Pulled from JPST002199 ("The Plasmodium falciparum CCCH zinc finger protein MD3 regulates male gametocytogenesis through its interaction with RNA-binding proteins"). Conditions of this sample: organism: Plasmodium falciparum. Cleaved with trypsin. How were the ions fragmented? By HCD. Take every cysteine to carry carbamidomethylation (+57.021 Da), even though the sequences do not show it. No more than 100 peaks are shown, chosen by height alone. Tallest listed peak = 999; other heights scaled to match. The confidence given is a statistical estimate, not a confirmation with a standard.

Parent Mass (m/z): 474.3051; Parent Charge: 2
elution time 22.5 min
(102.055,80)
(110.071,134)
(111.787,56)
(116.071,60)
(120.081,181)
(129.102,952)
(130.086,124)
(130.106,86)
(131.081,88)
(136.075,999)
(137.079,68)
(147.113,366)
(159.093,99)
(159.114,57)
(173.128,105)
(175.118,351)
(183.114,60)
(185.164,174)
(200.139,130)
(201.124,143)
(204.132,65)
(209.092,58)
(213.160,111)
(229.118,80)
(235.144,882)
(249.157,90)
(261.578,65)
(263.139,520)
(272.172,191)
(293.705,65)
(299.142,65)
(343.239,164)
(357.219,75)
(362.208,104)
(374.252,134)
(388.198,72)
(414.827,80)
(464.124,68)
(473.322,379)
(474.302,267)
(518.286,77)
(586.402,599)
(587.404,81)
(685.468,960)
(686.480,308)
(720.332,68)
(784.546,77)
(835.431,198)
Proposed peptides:
  YVVLVAKR (confidence 0.65)
  YVVIVAKR (confidence 0.30)
The I/L forms fit the peaks equally well.
Measured neutral mass: 946.596 Da
Peak assignments for the leading candidate:
| m/z | ion |
|---|---|
| 175.118 | y1 |
| 374.252 | y3 |
| 586.402 | y5 |
| 293.705 | y5++ |
| 685.468 | y6 |
| 343.239 | y6++ |
| 784.546 | y7 |
| 263.139 | b2 |
| 362.208 | b3 |
| 357.219 | y3-NH3 |
| 235.144 | a2 |
| 474.302 | precursor++ |
| 185.164 | int. VL-CO |
| 200.139 | int. AK |
| 213.160 | int. VL |
| 136.075 | imm Y |
| 137.079 | imm Y isotope |
| 587.404 | y5 isotope |